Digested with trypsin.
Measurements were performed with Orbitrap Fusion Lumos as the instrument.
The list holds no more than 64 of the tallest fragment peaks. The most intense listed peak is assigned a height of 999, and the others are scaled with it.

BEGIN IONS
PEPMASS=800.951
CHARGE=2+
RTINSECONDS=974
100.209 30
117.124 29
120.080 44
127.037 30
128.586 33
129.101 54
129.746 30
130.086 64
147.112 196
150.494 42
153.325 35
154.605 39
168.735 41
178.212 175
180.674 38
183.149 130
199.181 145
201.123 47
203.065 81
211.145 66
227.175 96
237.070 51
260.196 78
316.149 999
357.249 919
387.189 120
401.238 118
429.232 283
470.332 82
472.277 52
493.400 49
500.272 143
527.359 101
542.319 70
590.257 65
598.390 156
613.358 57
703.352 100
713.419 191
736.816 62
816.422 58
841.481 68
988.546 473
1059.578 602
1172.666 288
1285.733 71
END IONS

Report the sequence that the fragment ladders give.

Precursor: m/z 800.951; charge: 2+; neutral mass: 1599.887 Da.

y series, read from the C-terminus, beginning at water plus a proton (19.018):
y1 147.112: +128.094 = K
y2 260.196: +113.084 = L/I
y3 357.249: +97.053 = P
y4 470.332: +113.083 = L/I
y5 527.359: +57.027 = G
y6 598.390: +71.031 = A
y7 713.419: +115.029 = D
y8 841.481: +128.062 = Q
y9 988.546: +147.065 = F
y10 1059.578: +71.032 = A
y11 1172.666: +113.088 = L/I
y12 1285.733: +113.067 = L/I
End of the y ladder to MH+: 315.16 = a stretch of undetermined residues

b series, read from the N-terminus, starting from a proton (1.007):
b2 203.065: +202.058 = a gap that could be A + M, or D + S
b3 316.149: +113.084 = L/I
b4 429.232: +113.083 = L/I
b5 542.319: +113.087 = L/I
b6 613.358: +71.039 = A

These singly charged ions give only part of the sequence: {202.058}LLLAFQDAGLPLK. L = Leu or Ile.

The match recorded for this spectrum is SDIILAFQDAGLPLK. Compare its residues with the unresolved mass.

Gap 202.058 -> SD (202.059)
Calculated mass 1599.887 Da; observed 1599.887 Da.

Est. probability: 99%
Peak assignments:
- b(3), 316.15
- y(3), 357.25
- y(10), 1059.58
- y(9), 988.55
- y(11), 1172.67
- b(4), 429.23
- y(1), 147.11
- y(7), 713.42
- y(6), 598.39
- internal II-CO, 199.18
- internal LP-CO, 183.15
- a(4), 401.24
- y(5), 527.36
- internal II, 227.18
- y(4), 470.33
- b(2), 203.07
- y(2), 260.20
- y(12), 1285.73
- b(5), 542.32
- y(8), 841.48
- internal LP, 211.15
- y(1)-NH3, 130.09
- b(6), 613.36
- y(1)-H2O, 129.10
- imm F, 120.08